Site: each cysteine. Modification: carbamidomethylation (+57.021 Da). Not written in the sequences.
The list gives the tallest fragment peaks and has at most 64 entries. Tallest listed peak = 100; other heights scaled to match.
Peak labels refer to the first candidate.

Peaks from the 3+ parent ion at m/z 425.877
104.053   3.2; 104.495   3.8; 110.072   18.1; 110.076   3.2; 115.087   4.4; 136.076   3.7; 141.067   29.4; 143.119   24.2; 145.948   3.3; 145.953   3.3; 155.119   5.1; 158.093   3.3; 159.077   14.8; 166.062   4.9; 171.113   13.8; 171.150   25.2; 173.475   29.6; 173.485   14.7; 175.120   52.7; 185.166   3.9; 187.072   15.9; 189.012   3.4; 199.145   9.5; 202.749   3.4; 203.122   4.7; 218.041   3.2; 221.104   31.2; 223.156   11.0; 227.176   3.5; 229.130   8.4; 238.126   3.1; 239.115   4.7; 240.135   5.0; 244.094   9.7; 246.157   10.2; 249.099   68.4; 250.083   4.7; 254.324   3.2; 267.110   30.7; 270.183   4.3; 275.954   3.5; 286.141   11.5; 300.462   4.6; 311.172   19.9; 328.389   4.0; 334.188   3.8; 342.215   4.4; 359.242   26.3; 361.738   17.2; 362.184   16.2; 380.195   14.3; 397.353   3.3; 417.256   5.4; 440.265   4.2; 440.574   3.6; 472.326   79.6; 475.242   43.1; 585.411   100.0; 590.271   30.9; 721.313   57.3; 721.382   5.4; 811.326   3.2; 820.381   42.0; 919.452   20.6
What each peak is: 175.120 -> y(1) +R, 475.242 -> y(3) +YH, 238.126 -> y(3)^2+, 590.271 -> y(4) +D, 721.313 -> y(5) +M, 820.381 -> y(6) +V, 919.452 -> y(7) +V, 187.072 -> b(2) +AD, 244.094 -> b(3) +G, 158.093 -> y(1)-17, 159.077 -> a(2), 270.183 -> GIV internal, 286.141 -> DGI internal, 104.053 -> imm(M), 110.072 -> imm(H), 136.076 -> imm(Y)
Potential peptides: {"ADGIVVMDYHR": 0.99}
PTMs: none
Elemental formula: C55H86N16O17S
Theoretical neutral mass: 1274.6078 Da
Matched intensity: 33%
Cleavages seen: 8 of 10
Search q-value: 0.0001
Protein match: Reductase, iron-sulfur binding subunit, putative (DVU_1287, Q72CJ6)
Organism: Nitratidesulfovibrio vulgaris
Residues the ladder does not order: A1-D2, Y9-H10
Likely also present: EHILLAR, charge 2, m/z 426.26; its peaks: 246.157 -> y(2), 267.110 -> b(2), 359.242 -> y(3), 380.195 -> b(3), 472.326 -> y(4), 585.411 -> y(5)

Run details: This sample is of Nitratidesulfovibrio vulgaris str. Hildenborough origin. Conditions of this sample: strain: Hildenborough DSM 644; material: whole cell pellet; treatment: no sulfamethoxazole; dose: 0 µM; medium: hydrogen, acetate, sulfate; time: day 31, late stationary phase; extract: tryptic digest of crude extract. Cleavage enzyme: trypsin. For these measurements the instrument was Orbitrap Fusion and fragmentation was done by HCD.